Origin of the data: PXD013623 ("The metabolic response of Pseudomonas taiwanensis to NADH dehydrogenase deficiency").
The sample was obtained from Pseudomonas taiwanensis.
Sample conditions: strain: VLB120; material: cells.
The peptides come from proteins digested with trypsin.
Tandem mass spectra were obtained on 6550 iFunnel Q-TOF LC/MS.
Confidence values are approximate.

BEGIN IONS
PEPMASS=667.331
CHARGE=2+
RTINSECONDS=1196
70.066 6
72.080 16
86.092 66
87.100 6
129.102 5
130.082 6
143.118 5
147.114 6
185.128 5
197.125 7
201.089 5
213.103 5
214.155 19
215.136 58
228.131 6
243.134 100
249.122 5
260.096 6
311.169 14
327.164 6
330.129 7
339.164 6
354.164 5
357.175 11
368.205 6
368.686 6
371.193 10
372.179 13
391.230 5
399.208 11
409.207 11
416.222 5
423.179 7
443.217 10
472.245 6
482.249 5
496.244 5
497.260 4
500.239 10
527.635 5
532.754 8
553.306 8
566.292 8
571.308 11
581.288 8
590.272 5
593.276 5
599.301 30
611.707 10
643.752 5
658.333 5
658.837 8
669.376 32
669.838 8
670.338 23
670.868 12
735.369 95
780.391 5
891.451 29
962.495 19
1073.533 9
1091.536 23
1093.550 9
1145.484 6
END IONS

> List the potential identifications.
LEEAGVPTQFDK
Confidence: confident
Other contenders: none in contention

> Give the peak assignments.
y1 (147.114) | y3 (409.207) | y6 (735.369) | y8 (891.451) | y9 (962.495) | y10 (1091.536) | b2 (243.134) | b3 (372.179) | b4 (443.217) | b5 (500.239) | b6 (599.301) | y1-H2O (129.102) | y10-H2O (1073.533) | b3-H2O (354.164) | b6-H2O (581.288) | a2 (215.136) | a6 (571.308) | precursor-H2O++ (658.333) | int(EA) (201.089) | int(PTQ) (327.164) | int(EEA) (330.129) | int(EAGV) (357.175) | imm P (70.066) | imm V (72.080) | precursor-H2O++ isotope (658.837)

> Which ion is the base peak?
The peak at m/z 243.134 is b2: the first 2 residues (LE), charge 1+.

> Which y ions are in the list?
y1, y3, y6, y8, y9 and y10.